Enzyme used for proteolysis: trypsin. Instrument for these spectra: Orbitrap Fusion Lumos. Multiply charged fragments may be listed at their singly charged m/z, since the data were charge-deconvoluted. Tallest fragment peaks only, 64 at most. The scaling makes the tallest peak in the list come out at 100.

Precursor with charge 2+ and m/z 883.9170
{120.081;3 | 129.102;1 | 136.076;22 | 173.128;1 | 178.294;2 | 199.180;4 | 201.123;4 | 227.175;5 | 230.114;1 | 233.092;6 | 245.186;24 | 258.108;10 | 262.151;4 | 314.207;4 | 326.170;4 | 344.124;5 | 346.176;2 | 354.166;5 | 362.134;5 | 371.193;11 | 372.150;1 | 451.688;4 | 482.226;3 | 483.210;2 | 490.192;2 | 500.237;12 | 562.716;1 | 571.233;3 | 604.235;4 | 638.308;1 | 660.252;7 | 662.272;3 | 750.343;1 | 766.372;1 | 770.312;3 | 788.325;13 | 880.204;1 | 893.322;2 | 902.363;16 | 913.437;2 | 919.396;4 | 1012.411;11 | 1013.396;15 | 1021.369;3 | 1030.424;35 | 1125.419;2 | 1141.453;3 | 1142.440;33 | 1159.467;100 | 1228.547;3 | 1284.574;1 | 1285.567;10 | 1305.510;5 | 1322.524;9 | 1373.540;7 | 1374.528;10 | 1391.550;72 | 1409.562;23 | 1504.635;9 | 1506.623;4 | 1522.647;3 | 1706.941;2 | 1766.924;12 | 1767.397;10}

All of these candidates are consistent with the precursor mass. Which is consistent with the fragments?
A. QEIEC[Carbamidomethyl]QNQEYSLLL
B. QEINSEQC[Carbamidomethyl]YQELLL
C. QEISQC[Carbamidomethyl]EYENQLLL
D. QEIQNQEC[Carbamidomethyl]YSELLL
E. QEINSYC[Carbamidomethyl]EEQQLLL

A: QEIEC[Carbamidomethyl]QNQEYSLLL. Matching b and y ions: 11 for A, 5 for B, 5 for C, 6 for D and 5 for E.

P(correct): 99%
Peak annotations:
imm Y 136.076
int SL-CO 173.128
int SL 201.123
y2-H2O 227.175
a2 230.114
y2 245.186
b2 258.108
int SLL 314.207
b3-NH3 354.166
b3 371.193
int NQE 372.150
b4-H2O 482.226
b4-NH3 483.210
b4 500.237
b6-H2O 770.312
b6 788.325
b7 902.363
b8-H2O 1012.411
b8-NH3 1013.396
b8 1030.424
b9-H2O 1141.453
b9-NH3 1142.440
b9 1159.467
b10-NH3 1305.510
b10 1322.524
b11-H2O 1391.550
b11 1409.562
b12-H2O 1504.635
b12 1522.647